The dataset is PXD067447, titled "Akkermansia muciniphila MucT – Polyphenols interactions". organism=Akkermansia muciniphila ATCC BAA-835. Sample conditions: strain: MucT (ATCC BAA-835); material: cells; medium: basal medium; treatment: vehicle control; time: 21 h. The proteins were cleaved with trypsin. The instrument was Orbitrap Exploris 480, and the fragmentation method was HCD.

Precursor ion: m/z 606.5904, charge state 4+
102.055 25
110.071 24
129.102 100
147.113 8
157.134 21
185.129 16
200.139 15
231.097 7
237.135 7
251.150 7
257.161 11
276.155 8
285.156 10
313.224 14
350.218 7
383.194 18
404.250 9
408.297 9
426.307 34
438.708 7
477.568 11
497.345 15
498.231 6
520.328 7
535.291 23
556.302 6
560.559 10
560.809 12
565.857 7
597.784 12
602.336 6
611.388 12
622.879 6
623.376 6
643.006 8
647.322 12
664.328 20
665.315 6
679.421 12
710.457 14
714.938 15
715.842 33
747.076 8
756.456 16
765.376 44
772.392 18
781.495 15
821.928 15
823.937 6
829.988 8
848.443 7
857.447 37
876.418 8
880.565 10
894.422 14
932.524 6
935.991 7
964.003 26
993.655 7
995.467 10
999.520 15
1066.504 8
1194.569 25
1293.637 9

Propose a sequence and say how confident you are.
LAKLAGGVAVIHVGAATETEMKEK
How sure: firm, 99%

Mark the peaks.
mz,ion
147.113,y1
276.155,y2
404.250,y3
535.291,y4
664.328,y5
765.376,y6
383.194,y6++
894.422,y7
995.467,y8
1066.504,y9
1194.569,y11
597.784,y11++
1293.637,y12
647.322,y12++
477.568,y13+++
772.392,y14++
821.928,y15++
857.447,y16++
964.003,y19++
643.006,y19+++
999.520,y20++
747.076,y22+++
560.559,y22++++
185.129,b2
313.224,b3
426.307,b4
497.345,b5
611.388,b7
710.457,b8
781.495,b9
880.565,b10
993.655,b11
565.857,b12++
679.421,b15++
714.938,b16++
829.988,b18++
129.102,y1-H2O
876.418,y7-H2O
438.708,y7-H2O++
848.443,y16-H2O++
408.297,b4-H2O
756.456,b17-H2O++
157.134,a2
602.336,parent-NH3++++
200.139,int(AK)
231.097,int(TE)
237.135,int(HV)
251.150,int(IH)
285.156,int(AGGV)
350.218,int(VIH)
102.055,immonium E
110.071,immonium H
560.809,y22++++ 13C